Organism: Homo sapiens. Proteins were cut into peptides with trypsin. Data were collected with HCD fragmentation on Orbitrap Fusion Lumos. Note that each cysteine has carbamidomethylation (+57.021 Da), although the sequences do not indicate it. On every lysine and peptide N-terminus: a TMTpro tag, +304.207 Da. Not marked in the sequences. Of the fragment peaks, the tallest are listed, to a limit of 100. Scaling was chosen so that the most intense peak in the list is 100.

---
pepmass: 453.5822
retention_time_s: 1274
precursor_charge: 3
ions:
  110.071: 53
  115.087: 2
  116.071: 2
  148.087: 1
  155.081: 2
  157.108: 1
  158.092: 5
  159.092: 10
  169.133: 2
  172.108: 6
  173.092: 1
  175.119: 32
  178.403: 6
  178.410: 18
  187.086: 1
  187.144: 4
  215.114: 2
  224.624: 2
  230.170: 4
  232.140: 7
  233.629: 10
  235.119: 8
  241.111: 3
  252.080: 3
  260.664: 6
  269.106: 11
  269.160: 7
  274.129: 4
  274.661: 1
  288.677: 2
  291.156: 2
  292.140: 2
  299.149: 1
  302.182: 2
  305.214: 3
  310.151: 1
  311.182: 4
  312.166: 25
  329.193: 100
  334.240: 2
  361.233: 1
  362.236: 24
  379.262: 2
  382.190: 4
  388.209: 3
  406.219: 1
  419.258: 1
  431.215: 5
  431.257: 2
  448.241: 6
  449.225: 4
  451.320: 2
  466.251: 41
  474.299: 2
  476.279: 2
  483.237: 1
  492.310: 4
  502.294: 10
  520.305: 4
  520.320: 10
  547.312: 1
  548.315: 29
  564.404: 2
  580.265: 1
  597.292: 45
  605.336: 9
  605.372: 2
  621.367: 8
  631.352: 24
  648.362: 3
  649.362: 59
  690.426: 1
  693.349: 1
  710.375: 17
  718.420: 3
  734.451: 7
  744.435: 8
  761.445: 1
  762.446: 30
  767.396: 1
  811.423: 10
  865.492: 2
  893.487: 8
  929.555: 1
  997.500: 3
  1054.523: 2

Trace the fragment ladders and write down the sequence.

The 3+ precursor at m/z 453.5822 corresponds to a neutral mass of 1357.725 Da.

y series from the C-terminal end, starting value H2O + H+ (19.018):
y1 175.119: +156.101 = R
y2 232.140: +57.021 = G
y3 329.193: +97.053 = P
y4 466.251: +137.058 = H
y5 597.292: +131.041 = M
y6 710.375: +113.083 = L/I
y7 811.423: +101.048 = T
y8 997.500: +186.077 = W
Remaining mass between the last y ion and MH+: 361.23 = G with the terminal +304.21

b series from the N-terminal end, starting value H+ (1.007):
b1 362.236: +361.229 = G with the terminal +304.21
b2 548.315: +186.079 = W
b3 649.362: +101.047 = T
b4 762.446: +113.084 = L/I
b5 893.487: +131.041 = M

The matching sequence is GWTLMHPGR, which has a calculated mass of 1357.725 Da. The ladders do not distinguish L from I.

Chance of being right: 99%
Ion assignments: 175.119 (y1) | 232.140 (y2) | 329.193 (y3) | 466.251 (y4) | 233.629 (y4++) | 597.292 (y5) | 299.149 (y5++) | 710.375 (y6) | 811.423 (y7) | 406.219 (y7++) | 997.500 (y8) | 362.236 (b1) | 548.315 (b2) | 649.362 (b3) | 762.446 (b4) | 893.487 (b5) | 157.108 (y1-H2O) | 158.092 (y1-NH3) | 215.114 (y2-NH3) | 311.182 (y3-H2O) | 312.166 (y3-NH3) | 448.241 (y4-H2O) | 449.225 (y4-NH3) | 580.265 (y5-NH3) | 693.349 (y6-NH3) | 631.352 (b3-H2O) | 744.435 (b4-H2O) | 334.240 (a1) | 520.320 (a2) | 621.367 (a3) | 734.451 (a4) | 865.492 (a5) | 155.081 (int(PG)) | 235.119 (int(HP)) | 241.111 (int(MH-CO)) | 269.106 (int(MH)) | 292.140 (int(HPG)) | 382.190 (int(LMH)) | 483.237 (int(TLMH)) | 110.071 (immonium H) | 159.092 (immonium W) | 305.214 (whole tag)